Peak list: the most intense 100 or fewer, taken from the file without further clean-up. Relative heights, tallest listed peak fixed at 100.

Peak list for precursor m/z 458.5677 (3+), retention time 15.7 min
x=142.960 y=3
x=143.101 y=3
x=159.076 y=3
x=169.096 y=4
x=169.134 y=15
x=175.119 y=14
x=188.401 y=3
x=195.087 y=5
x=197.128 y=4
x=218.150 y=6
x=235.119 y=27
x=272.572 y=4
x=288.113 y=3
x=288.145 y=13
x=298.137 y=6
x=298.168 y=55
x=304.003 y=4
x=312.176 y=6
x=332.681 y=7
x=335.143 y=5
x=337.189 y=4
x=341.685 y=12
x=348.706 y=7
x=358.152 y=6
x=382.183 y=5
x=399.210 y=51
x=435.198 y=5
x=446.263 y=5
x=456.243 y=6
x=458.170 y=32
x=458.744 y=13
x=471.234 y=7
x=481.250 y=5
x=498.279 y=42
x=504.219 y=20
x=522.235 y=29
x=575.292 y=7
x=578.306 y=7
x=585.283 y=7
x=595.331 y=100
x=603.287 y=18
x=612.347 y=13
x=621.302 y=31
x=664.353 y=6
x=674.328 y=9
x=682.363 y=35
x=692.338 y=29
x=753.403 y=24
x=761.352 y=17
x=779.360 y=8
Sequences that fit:
1. HPAESVASPVSHR (confidence 99%)
Chemical formula: C58H92N20O19
Theoretical neutral mass: 1372.6848 Da
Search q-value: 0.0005
Residues whose order the peaks leave open: H1-P2, A3-E4
Assigned peaks:
595.33  y5
298.17  y5^2+
399.21  y3
498.28  y4
682.36  y6
621.30  b6
692.34  b7
522.24  b5
235.12  b2
753.40  y7
504.22  b5-18
603.29  b6-18
761.35  b8-18
169.13  int(PV-28)
175.12  y1
288.15  b3-18
341.69  y6^2+
674.33  b7-18
779.36  b8
578.31  y5-17
332.68  y6-18^2+
312.18  y2
664.35  y6-18
435.20  b4
382.18  y3-17
481.25  y4-17
197.13  int(PV)
169.10  int(PA)
159.08  int(AS)

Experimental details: Sample source (organism): Arabidopsis thaliana. Enzymatic digestion was performed using trypsin.